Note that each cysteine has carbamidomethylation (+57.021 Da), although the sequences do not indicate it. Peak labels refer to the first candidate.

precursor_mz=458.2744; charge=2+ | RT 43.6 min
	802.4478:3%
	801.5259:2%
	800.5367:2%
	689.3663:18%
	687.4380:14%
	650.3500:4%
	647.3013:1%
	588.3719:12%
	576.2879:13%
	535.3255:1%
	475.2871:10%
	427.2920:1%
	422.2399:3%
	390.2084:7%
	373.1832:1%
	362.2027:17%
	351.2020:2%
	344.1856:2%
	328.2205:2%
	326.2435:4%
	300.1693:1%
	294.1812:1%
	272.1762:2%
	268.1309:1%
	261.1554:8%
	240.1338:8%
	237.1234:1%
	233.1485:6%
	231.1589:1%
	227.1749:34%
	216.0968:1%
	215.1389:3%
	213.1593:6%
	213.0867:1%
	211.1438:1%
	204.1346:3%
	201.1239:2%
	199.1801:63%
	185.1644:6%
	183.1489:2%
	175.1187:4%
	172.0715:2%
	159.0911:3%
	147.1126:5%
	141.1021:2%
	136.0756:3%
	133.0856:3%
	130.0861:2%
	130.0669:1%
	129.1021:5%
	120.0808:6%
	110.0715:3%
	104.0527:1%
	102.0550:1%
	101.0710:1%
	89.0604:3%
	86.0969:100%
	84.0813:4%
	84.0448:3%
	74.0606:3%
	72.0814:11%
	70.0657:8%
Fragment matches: 175.1187 y1 | 390.2084 y3 | 576.2879 y4 | 689.3663 y5 | 802.4478 y6 | 227.1749 b2 | 373.1832 y3-NH3 | 199.1801 a2 | 216.0968 int SQ | 272.1762 int LW-CO | 300.1693 int LW | 84.0448 imm(Q-NH3) | 86.0969 imm(L/I) | 101.0710 imm(Q) | 159.0911 imm(W)
Candidate sequences: {"LLLWSQR": "99%"}
Modifications: none
Chemical formula: C43H70N12O10
Calculated monoisotopic mass: 914.5338 Da
Bond coverage: 5 of 6
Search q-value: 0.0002
Source protein: Plectin (PLEC, Q15149)
Stretches of unproven order: S5-Q6

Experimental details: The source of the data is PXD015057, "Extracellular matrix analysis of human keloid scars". The sample originates from Homo sapiens. Proteins were cut into peptides with trypsin. The instrument in this experiment was Q Exactive.